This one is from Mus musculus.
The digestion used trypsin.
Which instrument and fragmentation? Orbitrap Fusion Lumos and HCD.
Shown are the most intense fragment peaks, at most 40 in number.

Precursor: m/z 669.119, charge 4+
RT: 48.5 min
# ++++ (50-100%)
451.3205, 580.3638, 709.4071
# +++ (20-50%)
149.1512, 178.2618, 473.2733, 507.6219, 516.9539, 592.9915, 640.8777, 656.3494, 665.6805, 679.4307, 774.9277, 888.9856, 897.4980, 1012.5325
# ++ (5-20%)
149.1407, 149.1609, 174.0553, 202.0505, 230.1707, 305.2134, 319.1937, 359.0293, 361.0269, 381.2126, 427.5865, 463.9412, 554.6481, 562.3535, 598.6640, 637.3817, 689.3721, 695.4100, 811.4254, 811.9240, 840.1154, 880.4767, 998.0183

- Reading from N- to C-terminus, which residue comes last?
  That is lysine (K).

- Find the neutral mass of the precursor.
  That works out to 2672.447 Da: (m/z − 1.00728) × 4.

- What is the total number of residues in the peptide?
  Residues: 13.

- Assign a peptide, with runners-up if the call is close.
  [+304.2071]-RK[+304.2071]EEEHMIDW[+31.9898]VEK[+304.2071] (fairly confident, 90%)

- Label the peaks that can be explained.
  y1 451.3205; y2 580.3638; y3 679.4307; y4 897.4980; y5 1012.5325; b5++ 640.8777; b5+++ 427.5865; b6++ 709.4071; b6+++ 473.2733; b7++ 774.9277; b7+++ 516.9539; b8+++ 554.6481; b9++ 888.9856; b9+++ 592.9915; b10++ 998.0183; b10+++ 665.6805; y2-H2O 562.3535; y4-NH3 880.4767; whole tag 305.2134

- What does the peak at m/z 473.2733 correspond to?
  That peak, m/z 473.2733, is b6+++: the first 6 residues (RKEEEH), charge 3+.